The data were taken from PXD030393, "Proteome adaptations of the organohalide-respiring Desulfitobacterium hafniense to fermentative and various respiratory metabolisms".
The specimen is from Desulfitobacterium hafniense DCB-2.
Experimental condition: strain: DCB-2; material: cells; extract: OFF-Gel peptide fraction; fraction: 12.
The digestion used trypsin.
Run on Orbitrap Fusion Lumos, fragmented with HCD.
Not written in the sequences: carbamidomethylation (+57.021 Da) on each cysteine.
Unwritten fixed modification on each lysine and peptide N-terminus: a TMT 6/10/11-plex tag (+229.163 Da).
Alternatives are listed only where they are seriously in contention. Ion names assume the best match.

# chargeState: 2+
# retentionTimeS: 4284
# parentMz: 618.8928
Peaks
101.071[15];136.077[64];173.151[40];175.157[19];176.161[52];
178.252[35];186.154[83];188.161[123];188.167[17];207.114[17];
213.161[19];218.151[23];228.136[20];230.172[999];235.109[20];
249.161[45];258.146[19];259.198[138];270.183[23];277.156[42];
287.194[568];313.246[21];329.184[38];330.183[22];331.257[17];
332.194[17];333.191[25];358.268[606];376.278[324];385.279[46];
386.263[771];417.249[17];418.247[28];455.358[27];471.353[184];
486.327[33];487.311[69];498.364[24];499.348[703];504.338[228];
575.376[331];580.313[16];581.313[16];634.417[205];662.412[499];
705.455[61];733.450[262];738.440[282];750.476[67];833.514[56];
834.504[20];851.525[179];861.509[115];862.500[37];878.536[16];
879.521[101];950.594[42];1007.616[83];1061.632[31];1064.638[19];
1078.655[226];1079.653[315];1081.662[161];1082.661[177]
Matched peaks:
- y_1, 376.278
- y_2, 504.338
- y_3, 575.376
- y_4, 738.440
- y_5, 851.525
- y_6, 950.594
- b_1, 287.194
- b_2, 386.263
- b_3, 499.348
- b_4, 662.412
- b_5, 733.450
- b_6, 861.509
- y_2-H2O, 486.327
- y_2-NH3, 487.311
- y_5-NH3, 834.504
- a_1, 259.198
- a_2, 358.268
- a_3, 471.353
- a_4, 634.417
- a_5, 705.455
- a_6, 833.514
- int(YA-CO), 207.114
- int(VL), 213.161
- int(YA), 235.109
- int(LY-CO), 249.161
- int(LY), 277.156
- imm Q, 101.071
- imm Y, 136.077
- intact tag, 230.172
Peptide candidates:
1) GVLYAQK: 99%
Calculated mass: 1235.7644 Da
Error: +5.4 ppm
Intensity explained: 78%
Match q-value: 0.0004
Source protein: DUF1156 domain-containing protein (Dhaf_0638, B8FV57)
Position in protein: 789-795
Protein's organism: Desulfitobacterium hafniense
Measured neutral mass: 1235.771 Da
Order not shown by the fragments: none